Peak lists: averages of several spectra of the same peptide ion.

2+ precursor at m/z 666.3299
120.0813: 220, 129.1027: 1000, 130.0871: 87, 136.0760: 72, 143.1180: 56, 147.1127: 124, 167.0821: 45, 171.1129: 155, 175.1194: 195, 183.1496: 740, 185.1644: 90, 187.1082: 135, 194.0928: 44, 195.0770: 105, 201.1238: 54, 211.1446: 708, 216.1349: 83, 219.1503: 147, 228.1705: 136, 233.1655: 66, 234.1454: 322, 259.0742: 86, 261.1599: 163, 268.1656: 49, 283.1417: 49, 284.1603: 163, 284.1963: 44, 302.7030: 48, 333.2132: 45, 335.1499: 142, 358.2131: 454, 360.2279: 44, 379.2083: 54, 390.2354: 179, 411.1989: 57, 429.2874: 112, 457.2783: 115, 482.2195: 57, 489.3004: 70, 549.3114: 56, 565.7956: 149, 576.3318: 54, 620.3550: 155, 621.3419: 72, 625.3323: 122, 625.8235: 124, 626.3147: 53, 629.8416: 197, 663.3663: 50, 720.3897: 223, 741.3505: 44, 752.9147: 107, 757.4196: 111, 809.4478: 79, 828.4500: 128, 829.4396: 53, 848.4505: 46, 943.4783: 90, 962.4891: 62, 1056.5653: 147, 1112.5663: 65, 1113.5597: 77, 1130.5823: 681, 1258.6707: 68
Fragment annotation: {"120.0813": "Imm-F", "175.1194": "y1", "259.0742": "b2-NH3", "379.2083": "y6(2+)", "549.3114": "y4", "620.3550": "y5", "757.4196": "y6", "828.4500": "y7", "829.4396": "y7 13C", "943.4783": "y8", "1056.5653": "y9"}
Candidate: QM(ox)LDAHANFLR - 0.90
Chemical formula: C57H90N18O17S | Intensity explained: 14% | Order taken from the database: Q1-M2, N8-L10

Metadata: Species of origin: Escherichia coli. Which fragmentation method? HCD.